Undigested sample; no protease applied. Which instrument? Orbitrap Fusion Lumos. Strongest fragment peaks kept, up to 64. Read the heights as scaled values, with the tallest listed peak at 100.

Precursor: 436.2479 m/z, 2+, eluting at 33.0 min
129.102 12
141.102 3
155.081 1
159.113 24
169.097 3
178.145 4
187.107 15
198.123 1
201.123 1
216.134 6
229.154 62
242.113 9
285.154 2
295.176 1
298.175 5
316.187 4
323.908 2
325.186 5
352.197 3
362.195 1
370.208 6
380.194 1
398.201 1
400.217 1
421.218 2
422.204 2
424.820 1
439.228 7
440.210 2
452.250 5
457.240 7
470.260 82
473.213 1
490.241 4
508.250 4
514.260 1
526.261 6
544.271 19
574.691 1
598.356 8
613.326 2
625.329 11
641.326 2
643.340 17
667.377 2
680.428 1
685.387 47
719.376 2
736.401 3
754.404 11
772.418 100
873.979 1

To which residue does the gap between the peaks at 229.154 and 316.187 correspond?
Observed difference: 87.033. Matching residue: serine (S). Residue mass: 87.032.

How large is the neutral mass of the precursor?
Subtract 1.00728 from the m/z and multiply the result by 2: 870.481 Da.

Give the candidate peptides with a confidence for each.
VSSKPGSPL (secure, 99%)

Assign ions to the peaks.
155.081 is internal PG, 159.113 is a2, 169.097 is b2-H2O, 187.107 is b2, 198.123 is internal SK-H2O, 216.134 is internal SK, 229.154 is y2, 242.113 is internal PGS, 298.175 is y3-H2O, 316.187 is y3, 370.208 is internal SKPG, 400.217 is internal SSKP, 452.250 is y5-H2O, 470.260 is y5, 598.356 is y6, 625.329 is b7-H2O, 643.340 is b7, 667.377 is y7-H2O, 685.387 is y7, 754.404 is y8-H2O, 772.418 is y8

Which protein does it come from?
Transcription termination factor 2 (TTF2, Q9UNY4), residues 362 to 370.

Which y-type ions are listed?
y2, y3, y5, y6, y7 and y8.